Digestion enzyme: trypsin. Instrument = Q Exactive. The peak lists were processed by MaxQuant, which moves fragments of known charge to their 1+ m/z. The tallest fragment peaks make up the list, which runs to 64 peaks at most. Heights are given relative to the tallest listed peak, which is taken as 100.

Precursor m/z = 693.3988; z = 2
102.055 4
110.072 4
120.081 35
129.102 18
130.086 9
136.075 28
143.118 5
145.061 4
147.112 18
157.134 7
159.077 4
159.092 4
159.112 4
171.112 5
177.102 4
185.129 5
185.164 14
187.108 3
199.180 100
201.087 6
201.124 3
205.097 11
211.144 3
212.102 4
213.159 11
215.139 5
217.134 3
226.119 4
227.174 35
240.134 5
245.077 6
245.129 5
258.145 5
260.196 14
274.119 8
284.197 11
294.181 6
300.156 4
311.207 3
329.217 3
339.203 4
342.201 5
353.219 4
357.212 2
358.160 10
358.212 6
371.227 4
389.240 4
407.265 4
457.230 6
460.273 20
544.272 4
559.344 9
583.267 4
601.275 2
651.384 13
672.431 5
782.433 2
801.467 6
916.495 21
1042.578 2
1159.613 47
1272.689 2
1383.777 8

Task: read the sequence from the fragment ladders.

The precursor appears at m/z 693.3988 with charge 2+; its neutral mass is 1384.783 Da.

Take water plus a proton (19.018) as the start and read the y series from the C-terminus:
y1 147.112: +128.094 = K
y2 260.196: +113.084 = L/I
y3 389.240: +129.044 = E
y5 559.344: +170.104 = tentatively A + V, or G + L/I, order unknown
y6 672.431: +113.087 = L/I
y7 801.467: +129.036 = E
y8 916.495: +115.028 = D
y ion 1159.613: +243.118 = tentatively D + K, or G + W, or R + S, order unknown
y ion 1272.689: +113.076 = L/I
Spacing between the final y ion and MH+: 113.10 = L/I

The b ions, taken from the N-terminus, build up from a proton (1.007):
b2 227.174: +226.167 = perhaps L/I + L/I
b3 284.197: +57.023 = G
b4 371.227: +87.030 = S

Across the two ladders, b 371.227 to the complement of y 916.495: 99.08 = V

The steps fix LLGSVDEL{170.104}ELK, where a mass stands for residues that they leave open. L = Leu or Ile.

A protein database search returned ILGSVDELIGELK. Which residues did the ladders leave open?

IG weighs 170.106, for the gap of 170.104.
Whole peptide: calculated 1384.781 Da, measured 1384.783.

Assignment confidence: confident
Fragment ions:
mz,ion
102.055,imm(E)
129.102,y1-18
130.086,y1-17
143.118,int. LG-28
145.061,int. GS
147.112,y1
159.112,int. SV-28
171.112,int. LG
187.108,int. SV
199.180,a2
227.174,b2
240.134,int. LGS-18
245.077,int. DE
258.145,int. LGS
260.196,y2
284.197,b3
300.156,int. IGE
353.219,b4-18
357.212,int. LGSV
358.160,int. DEL
371.227,b4
389.240,y3
457.230,int. VDEL
559.344,y5
672.431,y6
801.467,y7
916.495,y8
1159.613,y11
1272.689,y12